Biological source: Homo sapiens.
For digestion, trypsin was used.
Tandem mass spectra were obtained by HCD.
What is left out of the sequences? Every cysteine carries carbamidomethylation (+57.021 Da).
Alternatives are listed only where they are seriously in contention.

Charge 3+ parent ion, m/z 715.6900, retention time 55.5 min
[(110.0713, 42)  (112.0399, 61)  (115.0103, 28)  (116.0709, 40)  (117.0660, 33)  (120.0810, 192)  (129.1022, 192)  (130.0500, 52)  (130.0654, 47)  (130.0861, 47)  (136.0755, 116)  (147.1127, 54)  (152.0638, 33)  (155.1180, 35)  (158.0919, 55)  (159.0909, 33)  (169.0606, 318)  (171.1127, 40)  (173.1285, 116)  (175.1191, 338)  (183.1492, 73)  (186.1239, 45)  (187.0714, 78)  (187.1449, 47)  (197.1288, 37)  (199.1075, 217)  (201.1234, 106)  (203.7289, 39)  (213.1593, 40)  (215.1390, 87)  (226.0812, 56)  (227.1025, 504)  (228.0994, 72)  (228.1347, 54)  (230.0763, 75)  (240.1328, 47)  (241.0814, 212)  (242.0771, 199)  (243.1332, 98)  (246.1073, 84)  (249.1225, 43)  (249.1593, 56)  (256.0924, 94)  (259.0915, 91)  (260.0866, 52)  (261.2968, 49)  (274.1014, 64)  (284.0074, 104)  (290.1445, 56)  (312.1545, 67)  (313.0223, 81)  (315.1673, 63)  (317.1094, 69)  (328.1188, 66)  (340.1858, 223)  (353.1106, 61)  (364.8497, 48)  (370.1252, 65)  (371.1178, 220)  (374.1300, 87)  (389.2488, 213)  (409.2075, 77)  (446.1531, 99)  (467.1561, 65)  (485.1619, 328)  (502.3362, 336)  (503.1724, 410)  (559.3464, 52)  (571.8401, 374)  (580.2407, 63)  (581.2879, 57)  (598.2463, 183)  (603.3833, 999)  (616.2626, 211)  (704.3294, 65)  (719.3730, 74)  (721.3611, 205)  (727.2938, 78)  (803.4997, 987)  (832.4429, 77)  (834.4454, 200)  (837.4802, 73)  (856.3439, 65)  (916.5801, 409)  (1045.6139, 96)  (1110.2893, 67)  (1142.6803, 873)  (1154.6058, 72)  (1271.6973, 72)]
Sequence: (ac)-SGSDGGLEEEPELSITLTLR (99%)
PTMs: acetylation on the N-terminus | Theoretical neutral mass: 2144.0485 Da | Precursor mass error: -0.1 ppm | Intensity explained: 73% | Backbone bonds with an ion: 14 of 19 | Measured neutral mass: 2144.048 Da | Residues the ladder does not order: D4-G5, S14-I15, T18-L19
Peak assignments:
175.12: y1
389.25: y3
502.34: y4
603.38: y5
803.50: y7
916.58: y8
1045.61: y9
1142.68: y10
571.84: y10^2
130.05: b1
187.07: b2
274.10: b3
446.15: b5
503.17: b6
616.26: b7
158.09: y1-17
186.12: y3-18^2
169.06: b2-18
256.09: b3-18
371.12: b4-18
485.16: b6-18
598.25: b7-18
727.29: b8-18
856.34: b9-18
246.11: a3
171.11: int(GL)
173.13: int(LS-28)
187.14: int(IT-28)
197.13: int(IT-18)
199.11: int(EP-28)
201.12: int(LS)
215.14: int(IT)
227.10: int(EP)
228.13: int(GGL)
230.08: int(DGG)
241.08: int(EE-18)
242.08: int(GSD-18)
243.13: int(LE)
259.09: int(EE)
260.09: int(GSD)
317.11: int(GSDG)
340.19: int(PEL)